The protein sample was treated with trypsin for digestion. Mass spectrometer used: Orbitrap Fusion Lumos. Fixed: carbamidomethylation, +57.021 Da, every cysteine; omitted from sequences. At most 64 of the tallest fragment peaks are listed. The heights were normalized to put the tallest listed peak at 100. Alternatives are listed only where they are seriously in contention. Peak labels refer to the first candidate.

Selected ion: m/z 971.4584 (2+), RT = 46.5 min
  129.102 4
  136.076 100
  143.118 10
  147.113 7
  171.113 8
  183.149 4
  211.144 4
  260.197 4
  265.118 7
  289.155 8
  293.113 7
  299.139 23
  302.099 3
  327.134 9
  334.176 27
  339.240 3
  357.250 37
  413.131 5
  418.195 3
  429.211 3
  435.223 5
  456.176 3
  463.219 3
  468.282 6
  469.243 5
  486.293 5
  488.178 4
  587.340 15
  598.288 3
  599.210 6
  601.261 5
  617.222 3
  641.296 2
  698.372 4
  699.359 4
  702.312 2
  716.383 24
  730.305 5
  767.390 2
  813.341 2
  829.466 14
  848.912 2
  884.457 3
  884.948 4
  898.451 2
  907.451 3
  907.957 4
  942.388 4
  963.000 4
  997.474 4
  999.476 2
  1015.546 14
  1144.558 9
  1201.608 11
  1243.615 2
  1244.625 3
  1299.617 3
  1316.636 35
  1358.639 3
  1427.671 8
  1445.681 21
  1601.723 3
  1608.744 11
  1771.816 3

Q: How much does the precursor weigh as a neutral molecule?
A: 1940.902 Da [(m/z − 1.00728) × 2].

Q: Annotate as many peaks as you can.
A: 147.113 is y1+ +K | 260.197 is y2+ +L | 357.250 is y3+ +P | 486.293 is y4+ +E | 587.340 is y5+ +T | 716.383 is y6+ +E | 829.466 is y7+ +I | 1015.546 is y8+ +W | 1201.608 is y10+ +GE | 1316.636 is y11+ +N(deam) | 1445.681 is y12+ +E | 1608.744 is y13+ +Y | 1771.816 is y14+ +Y | 171.113 is b2+ +GL | 334.176 is b3+ +Y | 129.102 is y1-H2O+ | 339.240 is y3-H2O+ | 468.282 is y4-H2O+ | 698.372 is y6-H2O+ | 699.359 is y6-NH3+ | 1299.617 is y11-NH3+ | 1427.671 is y12-H2O+ | 143.118 is a2+ | 183.149 is int. PL-CO | 211.144 is int. PL | 265.118 is int. YE-CO | 293.113 is int. YE | 299.139 is int. YY-CO | 302.099 is int. EN(deam)G | 327.134 is int. YY | 429.211 is int. EWI | 456.176 is int. YYE | 488.178 is int. N(deam)GEW | 136.076 is immonium Y

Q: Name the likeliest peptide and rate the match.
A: GLYYEN(deam)GEWIETEPLK
P(correct): 99%
Other candidates: n/a

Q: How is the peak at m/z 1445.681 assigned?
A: m/z 1445.681 is due to y12+, that is, the last 12 residues (ENGEWIETEPLK), charge 1+.

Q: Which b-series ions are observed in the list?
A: b2 and b3.